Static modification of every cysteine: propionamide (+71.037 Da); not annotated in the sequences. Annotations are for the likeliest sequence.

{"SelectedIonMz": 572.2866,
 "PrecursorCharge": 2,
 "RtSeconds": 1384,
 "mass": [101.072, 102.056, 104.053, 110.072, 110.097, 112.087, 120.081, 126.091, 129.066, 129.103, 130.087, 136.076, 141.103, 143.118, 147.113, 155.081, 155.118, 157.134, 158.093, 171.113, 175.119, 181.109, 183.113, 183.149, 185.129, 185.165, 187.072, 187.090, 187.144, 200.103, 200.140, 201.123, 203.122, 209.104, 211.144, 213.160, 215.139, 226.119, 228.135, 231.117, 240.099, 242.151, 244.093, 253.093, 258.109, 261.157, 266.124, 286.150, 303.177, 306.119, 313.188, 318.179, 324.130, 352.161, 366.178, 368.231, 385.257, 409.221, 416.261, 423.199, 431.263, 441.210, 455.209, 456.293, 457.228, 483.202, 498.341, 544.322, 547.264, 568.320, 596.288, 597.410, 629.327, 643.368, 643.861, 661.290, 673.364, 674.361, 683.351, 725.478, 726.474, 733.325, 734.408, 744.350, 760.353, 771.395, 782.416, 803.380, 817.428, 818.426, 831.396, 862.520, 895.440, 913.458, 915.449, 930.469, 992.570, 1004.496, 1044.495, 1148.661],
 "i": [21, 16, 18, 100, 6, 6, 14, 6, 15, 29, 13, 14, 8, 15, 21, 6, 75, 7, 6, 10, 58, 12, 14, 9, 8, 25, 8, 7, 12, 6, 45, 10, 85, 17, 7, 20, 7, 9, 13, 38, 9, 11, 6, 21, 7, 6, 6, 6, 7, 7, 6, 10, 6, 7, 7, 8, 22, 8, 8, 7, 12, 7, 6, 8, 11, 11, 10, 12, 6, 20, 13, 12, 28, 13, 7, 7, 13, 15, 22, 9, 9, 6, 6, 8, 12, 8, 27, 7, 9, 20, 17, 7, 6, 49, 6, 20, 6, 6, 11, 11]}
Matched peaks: imm(M) 104.053, imm(H) 110.072, y1-18 129.103, y1-17 130.087, y1 147.113, a2 203.122, b2 231.117, y2 261.157, y3 318.179, int(VDH) 352.161, int(DHL) 366.178, int(DHLG) 423.199, y4 431.263, y8(2+) 457.228, int(MVDH) 483.202, y5 568.320, y6 683.351, y7 782.416, y8-18 895.440, y8 913.458, y9 1044.495
Match: VMMVDHLGNK
Confidence: very strong
Monoisotopic mass: 1142.5576 Da | Error: +0.9 ppm | Intensity explained: 34% | Cleavages seen: 9 of 9 | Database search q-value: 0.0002 | Precursor neutral mass: 1142.559 Da | Stretches of unproven order: none

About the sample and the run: Proteins were proteolysed with trypsin. Analysis was carried out on Q Exactive.